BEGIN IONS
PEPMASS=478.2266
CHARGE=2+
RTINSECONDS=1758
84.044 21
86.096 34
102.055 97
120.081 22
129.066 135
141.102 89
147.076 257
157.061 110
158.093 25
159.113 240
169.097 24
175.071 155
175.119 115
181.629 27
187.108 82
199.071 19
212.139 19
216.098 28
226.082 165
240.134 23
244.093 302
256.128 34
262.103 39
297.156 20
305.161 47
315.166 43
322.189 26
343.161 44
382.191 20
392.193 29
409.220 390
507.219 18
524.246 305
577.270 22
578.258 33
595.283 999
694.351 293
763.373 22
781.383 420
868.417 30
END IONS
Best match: SSSVADSFR
Match confidence: 99%
Formula: C39H62N12O16; Calculated mass: 954.4407 Da; Cleavage: one end was not made by the enzyme; Residues the ladder does not order: none
Fragment annotation:
175.119  y1
322.189  y2
409.220  y3
524.246  y4
595.283  y5
694.351  y6
781.383  y7
868.417  y8
175.071  b2
262.103  b3
158.093  y1-17
305.161  y2-17
392.193  y3-17
507.219  y4-17
577.270  y5-18
578.258  y5-17
763.373  y7-18
382.191  y7-18^2
157.061  b2-18
244.093  b3-18
343.161  b4-18
147.076  a2
159.113  internal-SV-28
169.097  internal-SV-18
187.108  internal-SV
120.081  Imm-F

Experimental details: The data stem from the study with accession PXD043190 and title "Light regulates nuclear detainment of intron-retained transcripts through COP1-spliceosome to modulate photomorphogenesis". Material from Arabidopsis thaliana was analysed. The proteins were cleaved with trypsin. Run on Orbitrap Fusion, fragmented with HCD.